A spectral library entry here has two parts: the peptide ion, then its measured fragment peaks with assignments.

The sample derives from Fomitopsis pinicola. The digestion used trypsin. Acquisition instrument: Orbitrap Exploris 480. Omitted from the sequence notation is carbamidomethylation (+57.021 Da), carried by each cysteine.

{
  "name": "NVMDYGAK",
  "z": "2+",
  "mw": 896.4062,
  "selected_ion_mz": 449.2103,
  "peaks": [[120.070,22],[120.080,92],[127.087,25],[129.102,1000,"y1-H2O"],[130.086,206,"y1-NH3"],[136.076,135,"Imm-Y"],[141.102,42],[147.113,321,"y1"],[149.024,50],[151.042,19],[155.118,22],[157.097,20],[158.964,27],[162.585,19],[169.098,54],[174.731,20],[175.120,30],[186.124,214,"a2"],[197.164,123],[200.140,55,"y2-H2O"],[214.119,27,"b2"],[214.190,18],[218.150,199,"y2"],[224.177,48],[225.160,59],[226.541,165],[232.140,36],[233.166,33],[234.145,23],[242.186,38],[247.144,17],[249.124,45],[250.164,17],[261.158,81],[275.172,27,"y3"],[277.119,176],[345.013,25],[355.892,28],[361.029,31],[362.026,57],[363.024,62],[364.147,24],[381.213,206],[390.203,116],[438.236,68,"y4"],[440.180,110],[441.245,95],[467.837,37],[492.248,29],[494.257,31],[501.267,30],[510.258,77],[511.226,17],[553.262,67,"y5"],[586.937,18],[624.305,19],[657.323,434],[684.300,100,"y6"],[735.375,18],[752.391,39],[770.406,392],[780.392,28]]
}
Conf.: 99%

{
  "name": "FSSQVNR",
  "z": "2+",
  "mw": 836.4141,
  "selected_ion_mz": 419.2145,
  "peaks": [[120.081,1000,"Imm-F"],[129.102,453],[130.086,222],[136.076,701],[147.044,36],[147.113,313],[149.024,156],[150.056,36],[158.093,112,"y1-NH3"],[162.092,51],[168.066,50],[171.076,35],[173.129,161],[174.055,33],[175.101,64],[175.119,470,"y1"],[183.112,49],[185.092,49],[200.140,69],[201.124,170],[207.113,224,"a2"],[212.105,64],[215.115,70],[216.102,57],[217.098,54,"b2-H2O"],[218.150,478],[226.532,152],[226.564,247],[234.144,60],[235.111,64,"b2"],[235.145,208],[289.163,35,"y2"],[305.161,40],[305.362,36],[310.177,63],[328.167,49],[336.181,37],[336.680,69],[337.174,52],[344.715,39],[355.209,42],[359.209,53],[361.673,100],[376.195,73],[385.177,37],[388.231,79,"y3"],[400.979,40],[401.214,74],[401.667,60],[402.216,88],[403.199,68],[437.849,45],[460.253,105],[499.267,46,"y4-NH3"],[516.290,71,"y4"],[543.329,85],[575.285,222],[603.322,371,"y5"],[625.279,53],[635.264,56],[672.352,87],[674.362,50],[676.362,53],[690.355,353,"y6"]]
}
Conf.: 99%

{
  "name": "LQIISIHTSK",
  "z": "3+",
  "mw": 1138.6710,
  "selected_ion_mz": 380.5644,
  "peaks": [[120.081,1000],[129.102,135,"y1-H2O"],[130.086,62,"y1-NH3"],[131.118,236],[133.985,575],[134.991,38],[136.076,85],[141.066,56],[141.404,33],[147.113,116,"y1"],[159.077,52],[159.113,316],[173.129,66],[175.119,147],[187.072,59],[187.107,51],[187.143,40],[191.118,47],[197.129,97],[199.180,189],[201.124,64],[205.780,35],[210.846,32],[214.155,86,"a2"],[217.083,60],[225.123,57,"b2-NH3"],[225.294,34],[226.530,155],[226.562,456],[234.146,39,"y2"],[239.113,52],[242.151,165,"b2"],[263.907,71],[288.204,79],[303.885,40],[315.881,424],[335.192,76,"y3"],[336.682,40,"y6++"],[338.179,41],[343.863,64],[360.949,66],[361.871,158],[393.228,59,"y7++"],[394.726,47],[416.295,62],[439.232,47],[454.239,41,"y4-H2O"],[461.245,94],[472.253,96,"y4"],[496.764,101],[505.292,61,"y9-NH3++"],[517.319,44],[556.332,75],[557.320,78],[563.370,109],[574.339,66],[654.360,46,"y6-H2O"],[660.377,50],[672.369,391,"y6"],[677.407,74],[775.507,38],[785.452,147,"y7"],[806.450,55]]
}
Conf.: 99%